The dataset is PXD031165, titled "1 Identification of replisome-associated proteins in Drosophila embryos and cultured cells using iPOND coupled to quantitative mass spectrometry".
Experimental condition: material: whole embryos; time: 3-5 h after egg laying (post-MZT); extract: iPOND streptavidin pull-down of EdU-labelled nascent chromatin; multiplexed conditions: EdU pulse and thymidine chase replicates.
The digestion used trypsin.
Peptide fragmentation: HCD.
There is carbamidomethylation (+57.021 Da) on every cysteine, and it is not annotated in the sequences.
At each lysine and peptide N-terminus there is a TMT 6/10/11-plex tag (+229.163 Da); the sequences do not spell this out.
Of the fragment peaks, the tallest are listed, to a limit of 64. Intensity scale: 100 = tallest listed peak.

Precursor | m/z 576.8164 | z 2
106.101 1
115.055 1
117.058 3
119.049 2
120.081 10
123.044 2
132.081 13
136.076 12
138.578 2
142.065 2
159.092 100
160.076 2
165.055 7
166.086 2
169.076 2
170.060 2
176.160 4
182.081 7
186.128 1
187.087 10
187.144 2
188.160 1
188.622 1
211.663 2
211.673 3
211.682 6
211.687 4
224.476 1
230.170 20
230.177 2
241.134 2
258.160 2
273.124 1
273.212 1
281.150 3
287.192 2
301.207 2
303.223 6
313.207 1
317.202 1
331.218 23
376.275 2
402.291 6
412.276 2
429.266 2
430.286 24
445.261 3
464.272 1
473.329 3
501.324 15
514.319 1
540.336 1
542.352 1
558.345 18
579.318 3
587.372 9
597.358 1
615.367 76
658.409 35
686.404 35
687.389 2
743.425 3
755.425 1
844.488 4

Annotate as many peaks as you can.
{"imm(W)": 159.092, "b5": 615.367, "b6": 686.404, "a6": 658.409, "b2": 430.286, "b1": 331.218, "cleaved tag": 230.170, "b4": 558.345, "b3": 501.324, "imm(Y)": 136.076, "a5": 587.372, "y1": 182.081, "a1": 303.223, "a2": 402.291, "a3": 473.329, "y2": 281.150, "b2-H2O": 412.276, "b5-H2O": 597.358, "b4-H2O": 540.336}

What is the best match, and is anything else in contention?
TVAGGAWVY
Certainty: very high

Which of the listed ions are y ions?
y1 and y2.